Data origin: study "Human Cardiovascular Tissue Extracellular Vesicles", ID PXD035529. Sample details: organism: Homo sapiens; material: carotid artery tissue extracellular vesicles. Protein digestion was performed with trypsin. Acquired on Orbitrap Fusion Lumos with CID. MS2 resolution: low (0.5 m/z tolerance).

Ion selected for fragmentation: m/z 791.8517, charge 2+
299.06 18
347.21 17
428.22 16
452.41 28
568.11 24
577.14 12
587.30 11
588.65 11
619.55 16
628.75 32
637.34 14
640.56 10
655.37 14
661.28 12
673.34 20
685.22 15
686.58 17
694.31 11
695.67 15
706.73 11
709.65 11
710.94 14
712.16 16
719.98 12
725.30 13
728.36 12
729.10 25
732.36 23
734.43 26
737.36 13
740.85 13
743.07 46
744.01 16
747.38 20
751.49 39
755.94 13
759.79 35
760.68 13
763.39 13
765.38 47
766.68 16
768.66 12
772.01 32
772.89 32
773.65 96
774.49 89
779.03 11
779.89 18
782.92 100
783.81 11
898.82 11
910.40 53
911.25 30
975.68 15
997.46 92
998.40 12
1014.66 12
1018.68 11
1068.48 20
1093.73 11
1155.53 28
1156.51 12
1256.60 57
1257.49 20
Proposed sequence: unidentified
Observed mass: 1581.689 Da